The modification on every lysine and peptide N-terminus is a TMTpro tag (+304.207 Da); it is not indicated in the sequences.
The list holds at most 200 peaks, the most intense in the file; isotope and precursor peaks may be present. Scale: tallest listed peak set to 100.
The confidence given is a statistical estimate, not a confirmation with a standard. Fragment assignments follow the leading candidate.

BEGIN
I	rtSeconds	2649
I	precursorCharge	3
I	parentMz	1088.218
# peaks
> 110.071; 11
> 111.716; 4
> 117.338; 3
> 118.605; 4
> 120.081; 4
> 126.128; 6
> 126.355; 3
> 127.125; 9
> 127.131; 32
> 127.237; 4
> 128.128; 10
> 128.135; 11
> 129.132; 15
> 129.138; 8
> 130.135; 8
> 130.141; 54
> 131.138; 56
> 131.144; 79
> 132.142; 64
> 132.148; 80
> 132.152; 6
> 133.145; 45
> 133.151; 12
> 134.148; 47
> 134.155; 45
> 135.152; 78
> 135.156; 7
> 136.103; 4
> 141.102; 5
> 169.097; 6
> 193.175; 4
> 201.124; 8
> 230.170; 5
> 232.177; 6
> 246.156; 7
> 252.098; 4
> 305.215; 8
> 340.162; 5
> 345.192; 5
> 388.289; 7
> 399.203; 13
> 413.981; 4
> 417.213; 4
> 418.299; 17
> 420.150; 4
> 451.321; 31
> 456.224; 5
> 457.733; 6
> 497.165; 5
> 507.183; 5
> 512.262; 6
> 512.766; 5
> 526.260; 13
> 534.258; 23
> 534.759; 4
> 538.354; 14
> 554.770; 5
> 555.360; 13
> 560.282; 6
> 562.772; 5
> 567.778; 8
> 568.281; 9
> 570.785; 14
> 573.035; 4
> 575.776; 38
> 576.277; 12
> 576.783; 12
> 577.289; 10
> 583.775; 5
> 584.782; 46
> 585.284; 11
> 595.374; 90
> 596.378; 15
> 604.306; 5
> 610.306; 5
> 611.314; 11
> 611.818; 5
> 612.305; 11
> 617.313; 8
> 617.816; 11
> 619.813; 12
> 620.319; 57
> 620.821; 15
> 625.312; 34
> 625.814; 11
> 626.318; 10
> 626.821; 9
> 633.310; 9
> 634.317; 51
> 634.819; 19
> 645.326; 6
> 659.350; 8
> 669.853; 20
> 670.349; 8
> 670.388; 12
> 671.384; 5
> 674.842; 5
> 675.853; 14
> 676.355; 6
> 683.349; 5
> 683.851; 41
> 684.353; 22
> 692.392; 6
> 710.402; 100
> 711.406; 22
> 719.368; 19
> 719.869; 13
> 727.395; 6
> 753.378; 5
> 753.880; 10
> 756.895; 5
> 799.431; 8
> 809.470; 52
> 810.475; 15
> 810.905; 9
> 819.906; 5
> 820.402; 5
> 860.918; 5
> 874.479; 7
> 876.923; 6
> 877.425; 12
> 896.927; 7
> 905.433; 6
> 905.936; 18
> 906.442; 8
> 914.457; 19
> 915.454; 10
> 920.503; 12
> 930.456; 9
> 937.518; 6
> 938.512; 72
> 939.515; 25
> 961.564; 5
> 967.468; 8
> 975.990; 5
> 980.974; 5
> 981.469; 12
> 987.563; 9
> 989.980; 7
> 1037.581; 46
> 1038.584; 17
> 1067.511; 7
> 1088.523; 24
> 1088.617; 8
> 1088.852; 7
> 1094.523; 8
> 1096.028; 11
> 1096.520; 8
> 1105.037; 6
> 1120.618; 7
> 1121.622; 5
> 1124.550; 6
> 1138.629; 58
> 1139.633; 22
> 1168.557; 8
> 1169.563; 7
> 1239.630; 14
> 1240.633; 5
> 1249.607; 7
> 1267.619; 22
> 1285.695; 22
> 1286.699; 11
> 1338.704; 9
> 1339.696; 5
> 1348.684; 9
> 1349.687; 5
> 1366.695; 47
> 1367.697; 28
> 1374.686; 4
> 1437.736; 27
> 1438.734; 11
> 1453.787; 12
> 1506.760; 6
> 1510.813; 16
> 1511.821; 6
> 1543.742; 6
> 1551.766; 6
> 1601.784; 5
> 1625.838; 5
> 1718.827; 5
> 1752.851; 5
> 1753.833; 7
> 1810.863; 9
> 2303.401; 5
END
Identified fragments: [(110.071, "imm H"), (120.081, "imm F"), (126.128, "reporter"), (127.125, "reporter"), (127.131, "reporter"), (128.128, "reporter"), (128.135, "reporter"), (129.132, "reporter"), (129.138, "reporter"), (130.135, "reporter"), (130.141, "reporter"), (131.138, "reporter"), (131.144, "reporter"), (132.142, "reporter"), (132.148, "reporter"), (132.152, "reporter"), (133.145, "reporter"), (133.151, "reporter"), (134.148, "reporter"), (134.155, "reporter"), (135.152, "reporter"), (135.156, "reporter"), (141.102, "internal PA-CO"), (169.097, "internal PA"), (201.124, "internal TV"), (305.215, "whole tag"), (340.162, "internal NGPA"), (417.213, "internal PAFT"), (418.299, "b1"), (451.321, "y1"), (457.733, "b5(2+)"), (497.165, "internal HDED"), (534.258, "b6(2+)"), (534.759, "b6(2+)+i"), (538.354, "y2"), (555.360, "b2"), (575.776, "b7-H2O(2+)"), (576.277, "b7-H2O(2+)+i"), (576.783, "b7-H2O(2+)+2i"), (577.289, "b7-H2O(2+)+3i"), (584.782, "b7(2+)"), (585.284, "b7(2+)+i"), (595.374, "y3"), (596.378, "y3+i"), (625.312, "b8-H2O(2+)"), (625.814, "b8-H2O(2+)+i"), (626.318, "b8-H2O(2+)+2i"), (626.821, "b8-H2O(2+)+3i"), (634.317, "b8(2+)"), (634.819, "b8(2+)+i"), (645.326, "internal PAFTVE"), (670.388, "b3"), (674.842, "b9-H2O(2+)"), (683.851, "b9(2+)"), (684.353, "b9(2+)+i"), (692.392, "y4-H2O"), (710.402, "y4"), (711.406, "y4+i"), (719.368, "b10(2+)"), (719.869, "b10(2+)+i"), (727.395, "y11(2+)"), (753.880, "b11-H2O(2+)"), (799.431, "b4"), (809.470, "y5"), (810.475, "y5+i"), (810.905, "b12-H2O(2+)"), (819.906, "b12(2+)"), (820.402, "b12(2+)+i"), (876.923, "b13(2+)"), (877.425, "b13(2+)+i"), (896.927, "b14-NH3(2+)"), (905.433, "b14(2+)"), (914.457, "b5"), (915.454, "b5+i"), (920.503, "y6-H2O"), (938.512, "y6"), (939.515, "y6+i"), (980.974, "b16-NH3(2+)"), (1037.581, "y7"), (1038.584, "y7+i"), (1067.511, "b6"), (1105.037, "b18-NH3(2+)"), (1120.618, "y8-H2O"), (1121.622, "y8-H2O+i"), (1138.629, "y8"), (1139.633, "y8+i"), (1168.557, "b7"), (1169.563, "b7+i"), (1239.630, "a8"), (1240.633, "a8+i"), (1249.607, "b8-H2O"), (1267.619, "b8"), (1285.695, "y9"), (1286.699, "y9+i"), (1338.704, "a9"), (1339.696, "a9+i"), (1348.684, "b9-H2O"), (1349.687, "b9-H2O+i"), (1366.695, "b9"), (1367.697, "b9+i"), (1437.736, "b10"), (1438.734, "b10+i"), (1453.787, "y11"), (1506.760, "b11-H2O"), (1510.813, "y12"), (1511.821, "y12+i"), (1752.851, "b13")]
Interpretation: LHDEDH(ox)TVVASNNGPAFTVEVDGSK
Assignment confidence: 90%
Mods: oxidation on H6; Elemental formula: C128[13C]14H222N34[15N]4O49; Share of listed intensity explained: 78%; Backbone bonds with an ion: 22 of 24; Protein match: Propionyl-CoA carboxylase alpha chain, mitochondrial (Pcca, Q91ZA3); Neutral mass: 3261.632 Da; Order not fixed by the main ion series: S11-N12, P15-A16

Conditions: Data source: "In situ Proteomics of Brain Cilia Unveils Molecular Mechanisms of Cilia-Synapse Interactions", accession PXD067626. The sample derives from Mus musculus. Recorded for this sample: extract: streptavidin-enriched biotinylated proteins; fraction: fraction 3. Peptides were generated by digestion with trypsin. For these spectra the fragmentation method was HCD.